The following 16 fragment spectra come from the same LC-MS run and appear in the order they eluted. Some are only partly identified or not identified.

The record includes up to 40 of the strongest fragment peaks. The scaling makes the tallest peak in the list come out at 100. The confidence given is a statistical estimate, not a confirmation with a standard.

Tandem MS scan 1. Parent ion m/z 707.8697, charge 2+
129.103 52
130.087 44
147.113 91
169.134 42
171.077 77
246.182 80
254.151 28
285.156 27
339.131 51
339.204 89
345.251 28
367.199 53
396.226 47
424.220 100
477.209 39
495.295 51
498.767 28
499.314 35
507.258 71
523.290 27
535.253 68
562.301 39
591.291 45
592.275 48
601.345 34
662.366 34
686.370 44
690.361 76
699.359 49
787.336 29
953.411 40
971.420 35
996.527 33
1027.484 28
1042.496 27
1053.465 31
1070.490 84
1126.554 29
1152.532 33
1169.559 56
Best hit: (+43.01)-SGDDVRNPSVVVK (45%)
Peaks accounted for: 147.113 (y(1)), 246.182 (y(2)), 345.251 (y(3)), 499.314 (y(9)^2+), 787.336 (b(7)), 971.420 (b(9)), 1070.490 (b(10)), 1169.559 (b(11)), 129.103 (y(1)-18), 130.087 (y(1)-17), 953.411 (b(9)-18), 477.209 (b(9)-18^2+), 1053.465 (b(10)-17), 1152.532 (b(11)-17), 1042.496 (a(10)), 699.359 (parent-17^2+)

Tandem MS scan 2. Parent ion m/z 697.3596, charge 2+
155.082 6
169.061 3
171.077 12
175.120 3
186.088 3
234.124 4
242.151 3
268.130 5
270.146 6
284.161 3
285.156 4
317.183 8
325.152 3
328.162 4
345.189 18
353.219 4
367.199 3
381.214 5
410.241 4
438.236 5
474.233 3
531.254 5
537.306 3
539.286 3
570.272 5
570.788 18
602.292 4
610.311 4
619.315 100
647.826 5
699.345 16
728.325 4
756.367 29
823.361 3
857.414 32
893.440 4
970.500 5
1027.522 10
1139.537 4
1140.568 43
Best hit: unidentified

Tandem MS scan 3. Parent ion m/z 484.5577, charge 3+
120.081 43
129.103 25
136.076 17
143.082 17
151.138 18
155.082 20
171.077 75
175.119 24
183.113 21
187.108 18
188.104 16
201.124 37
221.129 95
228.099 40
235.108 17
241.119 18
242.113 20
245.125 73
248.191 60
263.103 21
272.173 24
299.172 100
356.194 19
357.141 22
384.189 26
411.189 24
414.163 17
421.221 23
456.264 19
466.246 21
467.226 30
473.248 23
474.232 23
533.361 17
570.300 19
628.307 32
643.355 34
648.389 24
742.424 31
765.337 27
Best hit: unknown

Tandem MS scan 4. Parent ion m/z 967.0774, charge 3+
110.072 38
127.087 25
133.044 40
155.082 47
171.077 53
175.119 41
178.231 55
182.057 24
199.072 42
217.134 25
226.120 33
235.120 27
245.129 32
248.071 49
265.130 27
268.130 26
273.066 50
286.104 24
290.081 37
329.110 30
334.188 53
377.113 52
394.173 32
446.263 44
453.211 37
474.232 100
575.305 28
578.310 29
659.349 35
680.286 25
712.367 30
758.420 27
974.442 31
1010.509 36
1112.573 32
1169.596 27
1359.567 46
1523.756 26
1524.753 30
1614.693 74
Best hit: unknown

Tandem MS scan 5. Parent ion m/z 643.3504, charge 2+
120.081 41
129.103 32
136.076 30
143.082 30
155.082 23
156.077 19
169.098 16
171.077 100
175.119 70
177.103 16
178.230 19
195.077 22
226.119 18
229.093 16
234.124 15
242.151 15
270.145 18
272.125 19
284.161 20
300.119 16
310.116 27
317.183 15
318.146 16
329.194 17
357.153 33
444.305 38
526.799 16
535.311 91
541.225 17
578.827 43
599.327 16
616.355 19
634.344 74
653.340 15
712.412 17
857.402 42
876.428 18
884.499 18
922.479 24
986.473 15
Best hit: ESPATALGDIRR (90%)
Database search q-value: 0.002
Residues whose order the peaks leave open: P3-L7, G8-D9, I10-R11
Peaks accounted for: 175.119 (y(1)), 444.305 (y(3)), 616.355 (y(5)), 535.311 (y(10)^2+), 578.827 (y(11)^2+), 599.327 (y(5)-17), 712.412 (y(6)-17), 884.499 (y(8)-17), 526.799 (y(10)-17^2+), 634.344 (parent-18^2+), 242.151 (int(ALG)), 270.145 (int(PAT))

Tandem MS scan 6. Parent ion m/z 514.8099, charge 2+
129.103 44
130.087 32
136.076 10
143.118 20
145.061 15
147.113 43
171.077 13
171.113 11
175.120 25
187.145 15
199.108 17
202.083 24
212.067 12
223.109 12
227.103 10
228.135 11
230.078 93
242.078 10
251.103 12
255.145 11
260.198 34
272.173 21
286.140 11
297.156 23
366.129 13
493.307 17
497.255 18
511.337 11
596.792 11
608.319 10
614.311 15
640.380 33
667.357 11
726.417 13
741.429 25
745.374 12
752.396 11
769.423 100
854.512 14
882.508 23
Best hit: (+43.01)-LRVVEELK (75%)
Peaks accounted for: 147.113 (y(1)), 260.198 (y(2)), 511.337 (b(4)), 640.380 (b(5)), 769.423 (b(6)), 882.508 (b(7)), 130.087 (y(1)-17), 854.512 (y(7)-18), 752.396 (b(6)-17), 129.103 (a(1)), 741.429 (a(6))

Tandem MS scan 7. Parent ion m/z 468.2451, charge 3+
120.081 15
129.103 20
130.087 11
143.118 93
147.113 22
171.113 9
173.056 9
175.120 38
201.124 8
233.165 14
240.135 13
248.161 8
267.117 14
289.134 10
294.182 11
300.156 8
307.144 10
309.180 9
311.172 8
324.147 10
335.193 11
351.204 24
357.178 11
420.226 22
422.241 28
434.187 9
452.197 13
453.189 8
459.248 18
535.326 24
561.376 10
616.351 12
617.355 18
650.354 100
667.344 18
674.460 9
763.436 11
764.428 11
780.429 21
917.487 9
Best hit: (+57.02)-IEWHLNAFSTK (85%)
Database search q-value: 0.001
Residues whose order the peaks leave open: N6-F8
Peaks accounted for: 147.113 (y(1)), 248.161 (y(2)), 335.193 (y(3)), 667.344 (y(6)), 780.429 (y(7)), 917.487 (y(8)), 459.248 (y(8)^2+), 171.113 (b(1)), 300.156 (b(2)), 129.103 (y(1)-18), 130.087 (y(1)-17), 143.118 (a(1)), 453.189 (int(EWH)), 120.081 (Imm-F)

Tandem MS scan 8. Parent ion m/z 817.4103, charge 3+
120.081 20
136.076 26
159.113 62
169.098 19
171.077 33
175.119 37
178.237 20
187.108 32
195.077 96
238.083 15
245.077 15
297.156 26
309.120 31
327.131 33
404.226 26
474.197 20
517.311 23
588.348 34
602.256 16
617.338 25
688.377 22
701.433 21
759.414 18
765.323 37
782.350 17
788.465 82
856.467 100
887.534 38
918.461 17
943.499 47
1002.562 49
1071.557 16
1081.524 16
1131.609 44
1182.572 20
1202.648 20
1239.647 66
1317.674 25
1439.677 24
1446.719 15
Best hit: none found

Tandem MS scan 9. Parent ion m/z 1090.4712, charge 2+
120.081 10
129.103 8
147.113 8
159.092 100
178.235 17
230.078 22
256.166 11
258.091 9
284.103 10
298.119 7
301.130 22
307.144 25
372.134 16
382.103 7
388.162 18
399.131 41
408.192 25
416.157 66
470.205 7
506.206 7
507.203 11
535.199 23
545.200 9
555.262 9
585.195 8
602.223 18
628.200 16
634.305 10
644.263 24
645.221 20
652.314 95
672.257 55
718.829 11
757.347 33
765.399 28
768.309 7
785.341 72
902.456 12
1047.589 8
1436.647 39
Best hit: (+43.01)-GEWNDVPC(+57.02)NYHLPFTC(+57.02)K (85%)
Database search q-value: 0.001
Residues whose order the peaks leave open: G1-E2, N4-V6, P7-Y10
Peaks accounted for: 147.113 (y(1)), 307.144 (y(2)), 408.192 (y(3)), 555.262 (y(4)), 652.314 (y(5)), 765.399 (y(6)), 902.456 (y(7)), 1436.647 (y(11)), 718.829 (y(11)^2+), 230.078 (b(2)), 416.157 (b(3)), 129.103 (y(1)-18), 634.305 (y(5)-18), 628.200 (b(5)-17), 388.162 (a(3)), 258.091 (int(PC(+57.02))), 301.130 (int(WN)), 372.134 (int(PC(+57.02)N)), 506.206 (int(PFTC(+57.02))), 535.199 (int(PC(+57.02)NY)), 545.200 (int(EWND)), 672.257 (int(PC(+57.02)NYH)), 785.341 (int(PC(+57.02)NYHL)), 120.081 (Imm-F), 159.092 (Imm-W)

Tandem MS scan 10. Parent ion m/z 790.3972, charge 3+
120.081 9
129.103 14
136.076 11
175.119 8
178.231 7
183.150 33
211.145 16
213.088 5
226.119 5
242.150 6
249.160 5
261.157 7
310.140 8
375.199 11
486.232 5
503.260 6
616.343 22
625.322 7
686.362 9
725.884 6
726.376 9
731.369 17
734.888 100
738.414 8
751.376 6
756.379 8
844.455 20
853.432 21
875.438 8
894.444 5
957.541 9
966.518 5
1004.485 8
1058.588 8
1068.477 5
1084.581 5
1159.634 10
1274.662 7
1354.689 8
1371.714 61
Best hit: unknown

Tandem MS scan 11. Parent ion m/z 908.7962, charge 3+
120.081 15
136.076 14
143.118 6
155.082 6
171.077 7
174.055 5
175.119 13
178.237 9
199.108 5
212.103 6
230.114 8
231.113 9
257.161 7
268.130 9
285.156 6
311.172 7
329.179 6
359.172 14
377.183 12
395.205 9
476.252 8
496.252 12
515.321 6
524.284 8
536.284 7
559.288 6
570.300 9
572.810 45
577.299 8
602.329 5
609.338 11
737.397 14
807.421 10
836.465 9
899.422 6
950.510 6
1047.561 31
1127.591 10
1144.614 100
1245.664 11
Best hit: FTQVTPTSLSAQW(+31.99)TPPNVQLTGYR (80%)
Peaks accounted for: 175.119 (y(1)), 395.205 (y(3)), 496.252 (y(4)), 609.338 (y(5)), 737.397 (y(6)), 836.465 (y(7)), 950.510 (y(8)), 1047.561 (y(9)), 524.284 (y(9)^2+), 1144.614 (y(10)), 572.810 (y(10)^2+), 1245.664 (y(11)), 377.183 (b(3)), 476.252 (b(4)), 577.299 (b(5)), 1127.591 (y(10)-17), 231.113 (b(2)-18), 359.172 (b(3)-18), 559.288 (b(5)-18), 199.108 (int(TP)), 212.103 (int(PN)), 230.114 (int(TQ)), 311.172 (int(PNV)), 536.284 (int(PPNVQ)), 120.081 (Imm-F), 136.076 (Imm-Y)

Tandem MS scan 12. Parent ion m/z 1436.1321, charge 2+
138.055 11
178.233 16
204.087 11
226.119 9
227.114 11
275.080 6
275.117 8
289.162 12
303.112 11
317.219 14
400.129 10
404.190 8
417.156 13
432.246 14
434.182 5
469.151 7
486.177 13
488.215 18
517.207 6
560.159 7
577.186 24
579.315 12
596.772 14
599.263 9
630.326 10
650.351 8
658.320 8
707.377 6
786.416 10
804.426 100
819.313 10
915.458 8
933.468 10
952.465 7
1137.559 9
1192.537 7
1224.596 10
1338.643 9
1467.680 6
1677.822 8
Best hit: (+57.02)-NMNC(+57.02)IEM(+15.99)GGNPLENSGFEPGAFDGLK (70%)
Peaks accounted for: 317.219 (y(3)), 432.246 (y(4)), 579.315 (y(5)), 650.351 (y(6)), 707.377 (y(7)), 804.426 (y(8)), 933.468 (y(9)), 1137.559 (y(11)), 1224.596 (y(12)), 1338.643 (y(13)), 1467.680 (y(14)), 1677.822 (y(16)), 303.112 (b(2)), 417.156 (b(3)), 577.186 (b(4)), 819.313 (b(6)), 786.416 (y(8)-18), 915.458 (y(9)-18), 400.129 (b(3)-17), 560.159 (b(4)-17), 275.117 (a(2)), 226.119 (int(PGA)), 275.080 (int(NC(+57.02))), 488.215 (int(PGAFD)), 517.207 (int(NC(+57.02)IE))

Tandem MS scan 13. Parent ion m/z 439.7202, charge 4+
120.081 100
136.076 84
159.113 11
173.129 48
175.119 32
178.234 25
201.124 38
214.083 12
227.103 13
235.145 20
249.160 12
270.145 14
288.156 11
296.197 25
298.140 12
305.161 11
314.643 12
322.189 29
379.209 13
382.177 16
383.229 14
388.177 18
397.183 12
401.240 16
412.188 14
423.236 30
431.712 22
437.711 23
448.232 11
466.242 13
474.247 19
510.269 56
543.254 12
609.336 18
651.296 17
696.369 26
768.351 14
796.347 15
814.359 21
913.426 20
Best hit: ISLSPEYVFSVSTFR with an aluminium ion in place of three protons (+23.958 Da) (unlocalised) (90%)
Peaks accounted for: 175.119 (y(1)), 322.189 (y(2)), 423.236 (y(3)), 510.269 (y(4)), 609.336 (y(5)), 696.369 (y(6)), 201.124 (b(2)), 401.240 (b(4)), 651.296 (b(6)), 814.359 (b(7)), 913.426 (b(8)), 305.161 (y(2)-17), 296.197 (b(3)-18), 383.229 (b(4)-18), 796.347 (b(7)-18), 173.129 (a(2)), 270.145 (int(SLS-18)), 288.156 (int(SLS)), 120.081 (Imm-F), 136.076 (Imm-Y)

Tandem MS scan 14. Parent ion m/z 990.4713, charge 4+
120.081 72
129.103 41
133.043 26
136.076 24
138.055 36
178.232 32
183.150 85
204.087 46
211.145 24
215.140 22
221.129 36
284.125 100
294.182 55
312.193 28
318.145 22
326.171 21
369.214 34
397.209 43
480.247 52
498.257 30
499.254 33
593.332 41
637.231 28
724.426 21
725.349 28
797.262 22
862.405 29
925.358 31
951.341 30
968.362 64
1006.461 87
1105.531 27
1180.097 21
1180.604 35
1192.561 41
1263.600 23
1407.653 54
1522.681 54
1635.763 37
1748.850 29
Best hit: none found

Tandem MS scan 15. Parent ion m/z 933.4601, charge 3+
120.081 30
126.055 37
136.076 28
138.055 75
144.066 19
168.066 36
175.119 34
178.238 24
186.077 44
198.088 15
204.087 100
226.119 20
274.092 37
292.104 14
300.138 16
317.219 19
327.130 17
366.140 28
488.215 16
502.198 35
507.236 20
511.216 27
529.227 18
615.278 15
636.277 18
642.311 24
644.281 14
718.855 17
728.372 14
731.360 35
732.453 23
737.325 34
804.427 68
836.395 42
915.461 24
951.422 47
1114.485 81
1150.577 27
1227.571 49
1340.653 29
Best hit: (+57.02)-GTETTLALPMASDLLLYDVTENSMR (30%)
Peaks accounted for: 175.119 (y(1)), 507.236 (y(4)), 636.277 (y(5)), 737.325 (y(6)), 836.395 (y(7)), 951.422 (y(8)), 1114.485 (y(9)), 1227.571 (y(10)), 1340.653 (y(11)), 731.360 (b(7)), 718.855 (y(12)-17^2+), 198.088 (b(2)-18), 327.130 (b(3)-18), 529.227 (b(5)-18), 642.311 (b(6)-18), 300.138 (int(PMA)), 502.198 (int(PMASD)), 615.278 (int(PMASDL)), 136.076 (Imm-Y)

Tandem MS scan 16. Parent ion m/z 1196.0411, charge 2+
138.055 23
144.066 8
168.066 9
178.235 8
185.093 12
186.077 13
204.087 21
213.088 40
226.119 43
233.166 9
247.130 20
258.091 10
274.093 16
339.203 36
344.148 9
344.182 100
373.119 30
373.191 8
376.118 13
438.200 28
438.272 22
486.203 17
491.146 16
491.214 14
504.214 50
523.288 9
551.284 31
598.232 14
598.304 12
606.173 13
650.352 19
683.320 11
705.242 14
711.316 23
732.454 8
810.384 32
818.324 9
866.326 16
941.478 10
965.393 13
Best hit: FIDDMEDVLC(+57.02)PDPQIVC(+57.02)PDL (90%)
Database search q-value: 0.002
Residues whose order the peaks leave open: F1-D4, M5-D7, L9-D12, P13-V16, D19-L20
Peaks accounted for: 247.130 (y(2)), 344.182 (y(3)), 504.214 (y(4)), 941.478 (y(8)), 491.214 (b(4)), 866.326 (b(7)), 965.393 (b(8)), 486.203 (y(4)-18), 233.166 (a(2)), 339.203 (int(PQI)), 344.148 (int(IDD)), 373.119 (int(C(+57.02)PD)), 373.191 (int(VLC(+57.02))), 376.118 (int(DME)), 438.200 (int(PDPQ)), 438.272 (int(PQIV)), 491.146 (int(DDME)), 551.284 (int(PDPQI)), 598.304 (int(PQIVC(+57.02))), 650.352 (int(PDPQIV))

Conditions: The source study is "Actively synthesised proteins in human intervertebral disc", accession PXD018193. Sample organism: Homo sapiens. Experimental condition: material: annulus fibrosus; clinical group: adolescent idiopathic scoliosis (young, non-degenerated); treatment: ex vivo explant culture with heavy arginine and lysine in hypoxia (1% oxygen); time: 7 days; medium: arginine- and lysine-free alpha-MEM with 10% dialysed FBS, Arg6 and Lys4. Digest: trypsin. Spectra were acquired by HCD fragmentation; the instrument was Orbitrap Fusion Lumos.